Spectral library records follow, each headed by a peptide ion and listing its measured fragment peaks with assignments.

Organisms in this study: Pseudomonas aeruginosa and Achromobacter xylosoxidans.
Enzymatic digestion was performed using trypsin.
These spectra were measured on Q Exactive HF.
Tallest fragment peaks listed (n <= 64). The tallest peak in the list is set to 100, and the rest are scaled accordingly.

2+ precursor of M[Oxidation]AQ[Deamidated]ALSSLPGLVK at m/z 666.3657
98.384	15	?
125.240	16	?
191.085	65	a2
219.080	91	b2
246.183	17	y2
247.899	15	?
284.122	23	b3-CH4SO
348.122	81	b3
359.027	46	?
419.159	27	b4
513.337	100	y5
713.452	43	y7
800.488	76	y8
913.570	43	y9
984.611	76	y10
1113.649	29	y11
ID confidence: secure, 99%